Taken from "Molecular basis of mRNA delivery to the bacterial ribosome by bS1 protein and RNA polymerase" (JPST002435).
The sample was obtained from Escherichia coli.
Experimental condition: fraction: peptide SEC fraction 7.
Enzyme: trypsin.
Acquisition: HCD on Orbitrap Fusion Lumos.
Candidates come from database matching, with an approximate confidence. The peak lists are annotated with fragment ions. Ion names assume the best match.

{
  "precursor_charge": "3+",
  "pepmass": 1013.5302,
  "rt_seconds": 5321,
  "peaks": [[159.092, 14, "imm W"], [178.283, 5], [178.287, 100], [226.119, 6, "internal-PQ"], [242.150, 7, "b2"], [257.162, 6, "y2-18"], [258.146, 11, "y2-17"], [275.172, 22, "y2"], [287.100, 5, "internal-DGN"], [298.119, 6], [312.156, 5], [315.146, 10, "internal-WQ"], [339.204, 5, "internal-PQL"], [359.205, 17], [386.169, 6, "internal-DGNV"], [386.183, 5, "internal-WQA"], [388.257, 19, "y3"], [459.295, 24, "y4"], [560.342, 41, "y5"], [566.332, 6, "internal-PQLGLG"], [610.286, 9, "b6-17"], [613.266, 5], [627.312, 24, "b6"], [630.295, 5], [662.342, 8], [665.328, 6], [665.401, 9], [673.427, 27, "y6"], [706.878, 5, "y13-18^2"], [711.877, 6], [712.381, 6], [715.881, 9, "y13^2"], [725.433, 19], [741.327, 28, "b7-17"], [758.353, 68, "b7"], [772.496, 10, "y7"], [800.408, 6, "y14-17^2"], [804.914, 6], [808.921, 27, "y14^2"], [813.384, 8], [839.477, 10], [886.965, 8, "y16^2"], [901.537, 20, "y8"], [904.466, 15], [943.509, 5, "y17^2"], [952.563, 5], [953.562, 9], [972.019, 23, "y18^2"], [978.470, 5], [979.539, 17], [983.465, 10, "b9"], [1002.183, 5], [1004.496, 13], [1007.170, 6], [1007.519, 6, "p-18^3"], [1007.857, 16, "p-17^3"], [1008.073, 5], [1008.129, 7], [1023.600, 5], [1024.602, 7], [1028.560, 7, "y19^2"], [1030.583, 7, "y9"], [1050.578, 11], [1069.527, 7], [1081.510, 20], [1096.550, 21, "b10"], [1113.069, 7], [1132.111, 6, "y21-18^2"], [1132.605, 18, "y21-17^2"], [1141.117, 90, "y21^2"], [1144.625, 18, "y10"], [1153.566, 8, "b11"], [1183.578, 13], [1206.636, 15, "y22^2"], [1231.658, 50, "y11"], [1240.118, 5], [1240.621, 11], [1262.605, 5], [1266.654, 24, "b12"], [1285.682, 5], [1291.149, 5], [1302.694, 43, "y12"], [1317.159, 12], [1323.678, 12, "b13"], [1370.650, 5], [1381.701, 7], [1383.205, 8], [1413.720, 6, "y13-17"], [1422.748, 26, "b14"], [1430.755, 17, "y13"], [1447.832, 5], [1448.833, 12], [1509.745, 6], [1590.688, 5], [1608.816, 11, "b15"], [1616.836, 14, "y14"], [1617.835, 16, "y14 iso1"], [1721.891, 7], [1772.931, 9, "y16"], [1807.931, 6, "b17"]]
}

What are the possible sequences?
LQDGNVMPQLGLGVWQASNEEVITAIQK
Chance of being right: 99%
Lower-ranked matches: none